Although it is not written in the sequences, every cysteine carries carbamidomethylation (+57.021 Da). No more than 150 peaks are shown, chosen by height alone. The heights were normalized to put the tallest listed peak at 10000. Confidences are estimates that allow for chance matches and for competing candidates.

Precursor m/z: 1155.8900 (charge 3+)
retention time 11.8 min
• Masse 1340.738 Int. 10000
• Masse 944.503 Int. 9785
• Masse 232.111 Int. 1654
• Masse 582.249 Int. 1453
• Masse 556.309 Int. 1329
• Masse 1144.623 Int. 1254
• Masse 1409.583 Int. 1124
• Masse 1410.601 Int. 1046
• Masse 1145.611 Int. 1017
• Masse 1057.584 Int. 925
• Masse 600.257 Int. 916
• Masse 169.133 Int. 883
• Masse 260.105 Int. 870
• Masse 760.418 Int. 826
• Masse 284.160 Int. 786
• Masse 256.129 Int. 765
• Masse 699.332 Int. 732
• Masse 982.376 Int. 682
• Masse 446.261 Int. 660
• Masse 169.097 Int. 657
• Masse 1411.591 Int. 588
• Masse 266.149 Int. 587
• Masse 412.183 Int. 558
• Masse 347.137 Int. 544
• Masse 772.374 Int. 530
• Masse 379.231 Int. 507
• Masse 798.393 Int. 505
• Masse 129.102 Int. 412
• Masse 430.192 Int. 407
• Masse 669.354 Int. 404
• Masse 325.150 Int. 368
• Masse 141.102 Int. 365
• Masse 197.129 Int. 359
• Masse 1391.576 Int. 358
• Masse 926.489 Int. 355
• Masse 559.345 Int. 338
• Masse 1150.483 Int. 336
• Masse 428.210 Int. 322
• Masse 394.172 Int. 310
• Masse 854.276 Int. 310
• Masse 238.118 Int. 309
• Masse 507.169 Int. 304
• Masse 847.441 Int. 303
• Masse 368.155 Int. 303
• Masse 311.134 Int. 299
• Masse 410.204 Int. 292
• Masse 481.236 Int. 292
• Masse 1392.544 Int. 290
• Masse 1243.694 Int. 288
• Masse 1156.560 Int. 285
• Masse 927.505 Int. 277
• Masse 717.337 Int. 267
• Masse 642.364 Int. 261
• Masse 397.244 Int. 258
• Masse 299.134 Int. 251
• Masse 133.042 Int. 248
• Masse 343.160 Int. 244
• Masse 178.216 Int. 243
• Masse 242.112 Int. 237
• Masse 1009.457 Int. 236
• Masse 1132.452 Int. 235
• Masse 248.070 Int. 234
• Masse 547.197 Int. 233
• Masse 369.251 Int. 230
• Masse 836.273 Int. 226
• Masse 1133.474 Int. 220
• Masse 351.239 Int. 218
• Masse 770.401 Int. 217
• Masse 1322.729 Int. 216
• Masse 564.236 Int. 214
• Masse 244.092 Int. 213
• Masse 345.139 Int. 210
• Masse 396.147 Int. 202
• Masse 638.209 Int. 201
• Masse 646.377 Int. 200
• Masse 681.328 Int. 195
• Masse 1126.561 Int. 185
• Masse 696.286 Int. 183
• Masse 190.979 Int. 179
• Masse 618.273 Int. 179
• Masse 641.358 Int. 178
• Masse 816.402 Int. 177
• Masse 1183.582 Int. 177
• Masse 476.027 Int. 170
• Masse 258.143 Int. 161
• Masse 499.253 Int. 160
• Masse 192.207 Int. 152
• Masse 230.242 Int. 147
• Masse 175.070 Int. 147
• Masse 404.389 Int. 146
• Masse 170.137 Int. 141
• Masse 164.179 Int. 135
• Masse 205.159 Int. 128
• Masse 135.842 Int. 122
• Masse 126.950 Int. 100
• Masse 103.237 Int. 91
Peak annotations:
- y4, 446.261
- y5, 559.345
- y6, 646.377
- y8, 760.418
- y9, 847.441
- y10, 944.503
- y11, 1057.584
- y12, 1144.623
- y13, 1243.694
- y14, 1340.738
- b2, 260.105
- b3, 347.137
- b4, 507.169
- b5, 638.209
- b7, 854.276
- b8, 982.376
- b13, 1409.583
- y1-H2O, 129.102
- y2-H2O, 258.143
- y10-H2O, 926.489
- y14-H2O, 1322.729
- b7-H2O, 836.273
- b13-H2O, 1391.576
- b13-NH3, 1392.544
- b13-H2O++, 696.286
- a1, 133.042
- a2, 232.111
- internal PA-CO, 141.102
- internal PA, 169.097
- internal VP-CO, 169.133
- internal SS, 175.070
- internal VP, 197.129
- internal PAS-H2O, 238.118
- internal PGS, 242.112
- internal SC, 248.070
- internal PAS, 256.129
- internal SVP-H2O, 266.149
- internal SVP, 284.160
- internal PSGG, 299.134
- internal PASS, 343.160
- internal TVPV, 397.244
- internal PGSSV, 428.210
- internal PASSS, 430.192
- internal PSGGSL, 499.253
- internal VP-CO 13C, 170.137
Proposed peptide: CVSCMSEKPGSSVPASSSSTVPVSLPSGGSLGLEK 99%
Modifications: only the fixed ones
Intensity explained: 69%
Backbone bonds with an ion: 17 of 34
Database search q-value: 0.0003
Precursor neutral mass: 3464.648 Da

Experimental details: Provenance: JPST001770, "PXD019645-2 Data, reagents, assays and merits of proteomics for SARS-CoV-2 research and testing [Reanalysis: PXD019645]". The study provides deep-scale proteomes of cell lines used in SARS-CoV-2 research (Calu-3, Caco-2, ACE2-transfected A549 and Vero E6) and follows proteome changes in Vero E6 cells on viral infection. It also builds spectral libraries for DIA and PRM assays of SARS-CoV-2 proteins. Digestion protease: trypsin. Source instrument: Orbitrap Fusion Lumos.